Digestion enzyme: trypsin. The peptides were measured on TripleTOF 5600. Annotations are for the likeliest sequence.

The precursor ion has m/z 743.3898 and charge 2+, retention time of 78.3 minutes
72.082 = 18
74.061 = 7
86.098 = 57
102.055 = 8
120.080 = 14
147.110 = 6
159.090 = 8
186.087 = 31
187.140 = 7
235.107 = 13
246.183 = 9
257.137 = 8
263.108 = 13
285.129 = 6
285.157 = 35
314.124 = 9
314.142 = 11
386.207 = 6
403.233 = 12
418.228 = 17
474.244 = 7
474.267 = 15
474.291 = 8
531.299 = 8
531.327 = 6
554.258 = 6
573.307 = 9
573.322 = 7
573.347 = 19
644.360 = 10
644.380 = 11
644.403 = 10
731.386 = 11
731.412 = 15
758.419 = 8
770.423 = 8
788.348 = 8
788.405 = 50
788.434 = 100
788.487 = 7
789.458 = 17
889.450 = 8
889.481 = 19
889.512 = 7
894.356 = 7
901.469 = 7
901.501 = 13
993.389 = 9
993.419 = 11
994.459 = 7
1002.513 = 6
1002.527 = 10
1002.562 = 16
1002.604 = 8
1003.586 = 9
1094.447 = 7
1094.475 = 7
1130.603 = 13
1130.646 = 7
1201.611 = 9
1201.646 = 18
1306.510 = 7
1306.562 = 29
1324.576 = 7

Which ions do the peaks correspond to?
72.082 = immonium V; 86.098 = immonium L/I; 147.110 = y1; 186.087 = b2; 246.183 = y2; 285.157 = b3; 418.228 = y4; 531.327 = y5; 644.403 = y6; 758.419 = y7; 889.481 = y8; 1002.562 = y9; 1130.603 = y10; 1201.646 = y11

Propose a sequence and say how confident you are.
1. ANVAQIMNIIGDVK (prob. 99%)

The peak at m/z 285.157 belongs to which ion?
You are looking at b3 at m/z 285.157, which corresponds to the first 3 residues (ANV), charge 1+.

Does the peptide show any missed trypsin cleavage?
Zero.